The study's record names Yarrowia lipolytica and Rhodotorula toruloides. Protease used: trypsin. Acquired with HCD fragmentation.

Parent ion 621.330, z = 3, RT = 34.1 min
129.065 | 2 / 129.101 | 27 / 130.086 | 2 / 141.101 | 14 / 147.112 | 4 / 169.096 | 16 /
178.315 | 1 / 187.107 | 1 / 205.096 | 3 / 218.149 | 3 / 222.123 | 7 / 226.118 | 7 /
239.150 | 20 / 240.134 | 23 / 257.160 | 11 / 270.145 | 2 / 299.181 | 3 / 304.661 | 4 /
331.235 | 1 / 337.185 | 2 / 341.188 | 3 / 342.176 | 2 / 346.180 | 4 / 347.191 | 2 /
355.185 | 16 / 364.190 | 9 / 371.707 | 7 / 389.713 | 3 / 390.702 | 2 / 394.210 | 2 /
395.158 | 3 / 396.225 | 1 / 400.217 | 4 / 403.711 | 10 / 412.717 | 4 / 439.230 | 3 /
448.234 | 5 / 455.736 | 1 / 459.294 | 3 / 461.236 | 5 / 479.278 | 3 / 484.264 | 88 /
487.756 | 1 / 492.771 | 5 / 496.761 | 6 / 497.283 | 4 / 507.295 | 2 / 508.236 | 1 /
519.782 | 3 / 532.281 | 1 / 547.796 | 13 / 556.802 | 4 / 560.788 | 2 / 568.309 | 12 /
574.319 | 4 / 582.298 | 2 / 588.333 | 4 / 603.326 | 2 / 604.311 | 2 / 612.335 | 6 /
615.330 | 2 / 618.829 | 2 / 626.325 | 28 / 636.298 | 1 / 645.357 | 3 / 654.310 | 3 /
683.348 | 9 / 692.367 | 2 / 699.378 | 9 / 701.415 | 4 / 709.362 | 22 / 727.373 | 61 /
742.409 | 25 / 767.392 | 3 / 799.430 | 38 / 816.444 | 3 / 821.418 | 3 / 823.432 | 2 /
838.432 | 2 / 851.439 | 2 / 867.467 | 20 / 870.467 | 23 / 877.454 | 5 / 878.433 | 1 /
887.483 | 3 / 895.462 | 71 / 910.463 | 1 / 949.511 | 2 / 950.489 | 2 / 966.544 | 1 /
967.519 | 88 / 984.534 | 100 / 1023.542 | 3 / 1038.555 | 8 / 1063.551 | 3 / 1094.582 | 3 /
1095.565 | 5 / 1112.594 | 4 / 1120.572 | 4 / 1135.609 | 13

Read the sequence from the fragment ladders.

The precursor m/z of 621.330 at charge 3+ translates to a neutral mass of 1860.968 Da.

Beginning at water plus a proton (19.018), read the y ions from the C-terminus:
y1 147.112: +128.094 = K
y3 347.191: +200.079 = maybe A + E; order not shown
y4 461.236: +114.045 = N
y5 574.319: +113.083 = L/I
y6 645.357: +71.038 = A
y7 742.409: +97.052 = P
y8 799.430: +57.021 = G
y9 870.467: +71.037 = A
y10 967.519: +97.052 = P
y11 1038.555: +71.036 = A
y12 1135.609: +97.054 = P
What is left from the last y ion to MH+: 726.37 = an unresolved gap

Start at 1.007 (a proton) and follow the b series from the N-terminus:
b ion 299.181: +298.174 = an unresolved gap
b ion 497.283: +198.102 = maybe P + T; order not shown
b ion 626.325: +129.042 = E
b ion 727.373: +101.048 = T
b ion 895.462: +168.089 = maybe A + P; order not shown
b ion 1063.551: +168.089 = maybe A + P; order not shown
b ion 1120.572: +57.021 = G

Reading, N- to C-terminus: [298.174][198.102]ETPAPAGPALN[200.079]K (unresolved stretches are given as masses). L = Leu or Ile.

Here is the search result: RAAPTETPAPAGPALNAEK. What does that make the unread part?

298.174 Da is RAA, whose residues add up to 298.175.
198.102 Da is PT, whose residues add up to 198.100.
200.079 Da is AE, whose residues add up to 200.080.
The whole peptide comes to 1860.969 Da, against 1860.968 measured.

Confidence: 99%
Assigned peaks: 147.112: y1+, 347.191: y3+, 461.236: y4+, 574.319: y5+, 645.357: y6+, 742.409: y7+, 371.707: y7++, 799.430: y8+, 400.217: y8++, 870.467: y9+, 967.519: y10+, 484.264: y10++, 1038.555: y11+, 519.782: y11++, 1135.609: y12+, 568.309: y12++, 618.829: y13++, 683.348: y14++, 299.181: b3+, 497.283: b5+, 626.325: b6+, 727.373: b7+, 364.190: b7++, 412.717: b8++, 895.462: b9+, 448.234: b9++, 496.761: b10++, 1063.551: b11+, 532.281: b11++, 1120.572: b12+, 560.788: b12++, 129.101: y1-H2O+, 130.086: y1-NH3+, 949.511: y10-H2O+, 950.489: y10-NH3+, 304.661: b6-H2O++, 709.362: b7-H2O+, 355.185: b7-H2O++, 403.711: b8-H2O++, 877.454: b9-H2O+, 878.433: b9-NH3+, 439.230: b9-H2O++, 487.756: b10-H2O++, 692.367: b15-H2O++, 699.378: a7+, 867.467: a9+, 615.330: prec-H2O+++, 129.065: int. AG, 141.101: int. AP-CO, 169.096: int. AP, 226.118: int. PAG, 240.134: int. AAP, 270.145: int. APT, 337.185: int. PAPA, 394.210: int. PAPAG, 396.225: int. PALN, 507.295: int. PAGPAL
Likely also present: KQPADIEQLAK, 2+, precursor 620.85. Ions: 218.149: y2+, 257.160: b2+, 331.235: y3+, 459.294: y4+, 588.333: y5+, 701.415: y6+, 816.444: y7+, 887.483: y8+, 910.463: b8+, 984.534: y9+, 1023.542: b9+, 1094.582: b10+, 1112.594: y10+